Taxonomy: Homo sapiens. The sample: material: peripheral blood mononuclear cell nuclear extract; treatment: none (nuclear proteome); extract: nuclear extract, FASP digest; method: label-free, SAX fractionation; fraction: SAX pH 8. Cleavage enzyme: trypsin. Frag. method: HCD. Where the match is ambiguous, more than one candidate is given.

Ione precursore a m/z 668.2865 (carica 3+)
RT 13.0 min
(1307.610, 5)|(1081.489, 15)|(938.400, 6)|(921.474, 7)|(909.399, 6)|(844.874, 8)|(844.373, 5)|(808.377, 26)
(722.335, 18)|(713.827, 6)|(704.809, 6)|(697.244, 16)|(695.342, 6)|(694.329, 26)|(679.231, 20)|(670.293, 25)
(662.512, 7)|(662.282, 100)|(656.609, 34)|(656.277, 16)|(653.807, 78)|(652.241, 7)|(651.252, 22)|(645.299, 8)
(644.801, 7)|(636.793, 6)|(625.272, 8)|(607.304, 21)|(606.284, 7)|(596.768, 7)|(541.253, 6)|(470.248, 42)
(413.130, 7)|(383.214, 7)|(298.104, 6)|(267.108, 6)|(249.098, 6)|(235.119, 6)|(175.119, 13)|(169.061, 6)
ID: EGEDEHPQC[Carbamidomethyl]LNSHSHAR - 99%
PTMs: carbamidomethylation on C9; Molecular formula: C79H119N29O31S; Species: Homo sapiens; Observed mass: 2001.838 Da
Peaks accounted for: 169.061 b2-H2O+ | 175.119 y1+ | 235.119 internal HP | 249.098 internal EH-H2O | 267.108 internal EH | 298.104 b3-H2O+ | 383.214 y3+ | 413.130 b4-H2O+ | 470.248 y4+ | 541.253 y9++ | 596.768 y10-NH3++ | 607.304 y5+ | 625.272 y16+++ | 644.801 y11-H2O++ | 645.299 y11-NH3++ | 653.807 y11++ | 662.282 p-H2O+++ | 679.231 b6-H2O+ | 694.329 y6+ | 697.244 b6+ | 713.827 y12-NH3++ | 722.335 y12++ | 808.377 y7+ | 844.373 y14++ | 844.874 y14++ isotope | 921.474 y8+ | 1081.489 y9+